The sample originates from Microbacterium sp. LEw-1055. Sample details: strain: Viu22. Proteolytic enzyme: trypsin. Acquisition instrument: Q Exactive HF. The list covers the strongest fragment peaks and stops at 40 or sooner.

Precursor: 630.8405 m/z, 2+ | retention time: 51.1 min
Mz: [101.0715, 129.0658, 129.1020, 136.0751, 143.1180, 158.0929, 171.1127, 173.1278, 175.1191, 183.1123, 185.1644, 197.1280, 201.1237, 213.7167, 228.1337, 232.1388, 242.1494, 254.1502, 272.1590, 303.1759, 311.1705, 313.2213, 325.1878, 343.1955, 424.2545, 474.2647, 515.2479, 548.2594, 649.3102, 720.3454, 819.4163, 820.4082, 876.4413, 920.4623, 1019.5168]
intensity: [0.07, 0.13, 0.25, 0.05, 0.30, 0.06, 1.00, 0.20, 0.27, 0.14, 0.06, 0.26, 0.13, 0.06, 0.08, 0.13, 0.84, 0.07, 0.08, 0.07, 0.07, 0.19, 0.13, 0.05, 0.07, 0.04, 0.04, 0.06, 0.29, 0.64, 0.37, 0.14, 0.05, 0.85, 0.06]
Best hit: LGAVTVATNMAGR (near certain)
Modifications: none
Monoisotopic mass: 1259.6656 Da
Precursor mass error: +0.7 ppm
Explained intensity: 81%
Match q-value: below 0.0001
Neutral mass: 1259.666 Da
Stretches of unproven order: L1-G2, N9-M10
Matched peaks: 101.0715 [int(GA-CO)], 129.0658 [int(GA)], 143.1180 [a2], 158.0929 [y1-NH3], 171.1127 [b2], 173.1278 [int(VT-CO)], 175.1191 [y1], 183.1123 [int(VT-H2O)], 201.1237 [int(VT)], 228.1337 [int(GAV)], 232.1388 [y2], 242.1494 [b3], 254.1502 [int(AVT-H2O)], 272.1590 [int(AVT)], 303.1759 [y3], 424.2545 [b5-H2O], 548.2594 [y5], 649.3102 [y6], 720.3454 [y7], 819.4163 [y8], 920.4623 [y9], 1019.5168 [y10]